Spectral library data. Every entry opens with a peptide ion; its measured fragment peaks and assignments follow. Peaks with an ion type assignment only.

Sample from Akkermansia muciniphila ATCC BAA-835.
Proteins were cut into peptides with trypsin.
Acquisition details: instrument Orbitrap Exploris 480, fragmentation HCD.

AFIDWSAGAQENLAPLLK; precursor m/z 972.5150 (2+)
101.071 | 20 = immonium Q
120.081 | 48 = immonium F
129.102 | 100 = y1-H2O
147.113 | 14 = y1
159.092 | 23 = immonium W
169.097 | 15 = AP internal
191.119 | 25 = a2
219.113 | 35 = b2
260.197 | 13 = y2
447.222 | 20 = b4
470.335 | 83 = y4
541.373 | 19 = y5
897.533 | 13 = y8
963.504 | 13 = p-H2O(2+)
1025.590 | 17 = y9
1096.626 | 13 = y10
1153.643 | 57 = y11
1224.683 | 26 = y12
1311.703 | 36 = y13
Posterior probability: 99%

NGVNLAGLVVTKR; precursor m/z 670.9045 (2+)
172.072 | 37 = b2
175.119 | 17 = y1
271.140 | 43 = b3
368.156 | 8 = b4-NH3
385.182 | 15 = b4
404.263 | 9 = y3
481.241 | 9 = b5-NH3
498.268 | 12 = b5
503.331 | 11 = y4
535.838 | 13 = y10(2+)
602.401 | 18 = y5
662.392 | 15 = p-NH3(2+)
772.504 | 82 = y7
843.543 | 100 = y8
956.630 | 32 = y9
1053.634 | 10 = y10-NH3
1070.668 | 88 = y10
Posterior probability: 99%

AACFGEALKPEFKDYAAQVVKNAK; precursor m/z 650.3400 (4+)
115.087 | 92 = a2
120.081 | 39 = immonium F
129.102 | 79 = y1-H2O
143.081 | 98 = b2
200.139 | 25 = y2-H2O
246.091 | 42 = b3
258.108 | 24 = GEA internal
332.193 | 19 = y3
460.288 | 18 = y4
559.355 | 30 = y5
658.427 | 28 = y6
674.047 | 17 = y18(3+)
736.067 | 68 = y20(3+)
785.091 | 32 = y21(3+)
786.486 | 26 = y7
819.430 | 93 = y22(3+)
843.108 | 20 = y23(3+)
854.457 | 100 = y15(2+)
857.527 | 34 = y8
918.504 | 26 = y16(2+)
928.565 | 21 = y9
Posterior probability: 99%

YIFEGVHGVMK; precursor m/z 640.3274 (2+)
110.071 | 4 = immonium H
120.081 | 12 = immonium F
129.102 | 8 = y1-H2O
130.086 | 4 = y1-NH3
136.075 | 58 = immonium Y
147.113 | 8 = y1
249.124 | 8 = FE-CO internal
249.159 | 100 = a2
277.117 | 7 = FE internal
277.154 | 30 = b2
294.156 | 5 = GVH internal
334.138 | 3 = FEG internal
424.222 | 3 = b3
425.198 | 3 = HGVM internal
434.244 | 14 = y4
502.254 | 18 = y9(2+)
558.802 | 4 = y10(2+)
571.301 | 21 = y5
670.368 | 4 = y6
727.388 | 35 = y7
838.422 | 6 = y8-H2O
856.434 | 25 = y8
985.493 | 5 = y9-H2O
1002.501 | 3 = b9
1003.503 | 84 = y9
1116.594 | 5 = y10
Posterior probability: 99%

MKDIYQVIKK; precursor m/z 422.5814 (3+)
101.071 | 13 = immonium Q
104.053 | 31 = immonium M
129.102 | 100 = y1-H2O
130.086 | 9 = y1-NH3
136.075 | 56 = immonium Y
147.113 | 15 = y1
201.123 | 25 = DI-CO internal
229.118 | 5 = DI internal
242.186 | 10 = IK internal
260.143 | 6 = b2
275.207 | 25 = y2
292.130 | 7 = YQ internal
299.701 | 5 = y5-NH3(2+)
375.169 | 11 = b3
388.291 | 20 = y3
389.744 | 5 = y6(2+)
460.260 | 6 = a4
487.360 | 31 = y4
488.253 | 11 = b4
503.799 | 10 = y8(2+)
559.336 | 8 = y9-NH3(2+)
567.847 | 15 = y9(2+)
598.393 | 18 = y5-NH3
615.420 | 14 = y5
651.315 | 6 = b5
778.483 | 19 = y6
Posterior probability: 99%